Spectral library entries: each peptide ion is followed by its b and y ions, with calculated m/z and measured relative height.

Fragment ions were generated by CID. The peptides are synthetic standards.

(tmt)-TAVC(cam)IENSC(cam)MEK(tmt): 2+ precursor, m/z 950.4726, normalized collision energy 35
1399.622 = 100 y9
997.464 = 95 y6
903.481 = 88 b6
1126.507 = 86 y7
501.323 = 74 b3
661.354 = 71 b4
402.255 = 62 b2
883.422 = 58 y5
774.438 = 48 b5
376.276 = 46 y1
1239.591 = 44 y8
1017.524 = 40 b7
1498.690 = 36 y10
1524.669 = 36 b11
796.389 = 33 y4
331.218 = 30 b1
1569.727 = 30 y11
505.318 = 22 y2
1104.556 = 22 b8
636.359 = 21 y3
1264.586 = 14 b9
1395.627 = 11 b10

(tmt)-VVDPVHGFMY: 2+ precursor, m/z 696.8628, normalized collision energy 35
540.806 = 100 b8^2
543.334 = 79 b3
606.326 = 74 b9^2
467.271 = 65 b7^2
739.455 = 41 b5
850.392 = 40 y7
654.270 = 26 y5
438.761 = 20 b6^2
876.514 = 16 b6
640.387 = 5 b4
313.122 = 4 y2
428.307 = 3 b2
532.747 = 3 y9^2
933.536 = 3 b7
329.239 = 2 b1
377.173 = 2 y6^2
517.212 = 2 y4
1064.487 = 2 y9
965.419 = 1 y8
1080.604 = 1 b8

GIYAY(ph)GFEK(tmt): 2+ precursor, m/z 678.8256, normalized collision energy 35
593.773 = 100 y7^2
376.276 = 53 y1
709.408 = 44 y4
648.243 = 43 b5
505.318 = 36 y2
952.438 = 28 y5
1023.475 = 24 y6
981.375 = 23 b8
652.387 = 22 y3
512.241 = 18 y6^2
852.333 = 16 b7
650.315 = 11 y8^2
334.176 = 9 b3
705.264 = 8 b6
476.723 = 6 y5^2
405.213 = 5 b4
1186.538 = 4 y7

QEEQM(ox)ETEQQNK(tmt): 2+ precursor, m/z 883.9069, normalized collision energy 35
746.436 = 100 y4
618.377 = 73 y3
976.526 = 68 y6
490.319 = 58 y2
1105.569 = 41 y7
376.276 = 27 y1
1252.604 = 23 y8
626.806 = 21 y8^2
690.835 = 17 y9^2
755.356 = 17 y10^2
1021.378 = 11 b8
791.288 = 10 b6
387.151 = 9 b3
1277.495 = 9 b10
1391.538 = 9 b11
488.767 = 8 y6^2
1149.436 = 8 b9
1380.663 = 6 y9
662.245 = 5 b5
819.878 = 5 y11^2
515.210 = 4 b4
1509.705 = 3 y10
892.335 = 2 b7
258.108 = 1 b2

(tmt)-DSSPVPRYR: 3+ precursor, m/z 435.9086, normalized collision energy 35
481.264 = 100 y8^2
519.261 = 74 b3
591.336 = 33 y4
345.197 = 30 b1
296.172 = 19 y4^2
484.772 = 19 b7^2
394.232 = 14 y6^2
715.382 = 11 b5
175.119 = 8 y1
566.303 = 8 b8^2
338.182 = 6 y2
494.283 = 3 y3
169.595 = 2 y2^2
787.457 = 2 y6
247.645 = 1 y3^2

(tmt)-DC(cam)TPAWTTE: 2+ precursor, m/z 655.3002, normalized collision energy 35
960.445 = 100 b6
350.156 = 51 y3
1061.492 = 41 b7
774.365 = 34 b5
606.275 = 31 b3
704.325 = 25 y6
249.108 = 22 y2
536.235 = 22 y4
607.272 = 12 y5
1162.540 = 2 b8

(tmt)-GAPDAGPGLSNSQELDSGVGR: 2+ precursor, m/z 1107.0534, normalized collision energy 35
1643.798 = 100 y17
570.308 = 94 b4
475.262 = 71 y5
1738.844 = 57 b16
1855.878 = 28 y19
1515.740 = 22 y15
1572.761 = 21 y16
1248.582 = 19 y12
698.367 = 18 b6
358.229 = 16 b2
641.346 = 14 b5
965.525 = 14 b9
703.373 = 12 y7
928.443 = 12 y19^2
1510.734 = 11 b14
1047.506 = 10 y10
1052.557 = 8 b10
1166.600 = 8 b11
1381.691 = 8 b13
590.289 = 7 y6
1161.549 = 7 y11
852.441 = 6 b8
1623.818 = 6 b15
832.416 = 5 y8
963.961 = 5 y20^2
1361.666 = 5 y13
1418.687 = 4 y14
758.374 = 3 y15^2
1253.632 = 3 b12
1758.825 = 3 y18
1926.915 = 3 y20
388.230 = 2 y4
455.282 = 2 b3
795.420 = 2 b7
822.403 = 2 y17^2
960.474 = 2 y9
1825.877 = 2 b17
1981.966 = 2 b19
879.916 = 1 y18^2

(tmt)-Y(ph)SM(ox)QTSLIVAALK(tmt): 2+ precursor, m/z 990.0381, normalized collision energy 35
631.434 = 100 y4
730.502 = 93 y5
376.276 = 71 y1
560.397 = 68 y3
843.586 = 54 y6
489.360 = 48 y2
1348.642 = 48 b9
1249.574 = 43 b8
936.374 = 42 b5
1043.703 = 37 y8
1419.844 = 36 y11
956.671 = 30 y7
1144.750 = 30 y9
1490.716 = 26 b11
1603.800 = 24 b12
835.326 = 21 b4
473.200 = 19 b1
1272.809 = 15 y10
1136.490 = 11 b7
707.267 = 9 b3
1506.876 = 9 y12
710.426 = 4 y11^2
572.879 = 3 y9^2
522.355 = 2 y8^2
753.942 = 2 y12^2
1023.406 = 2 b6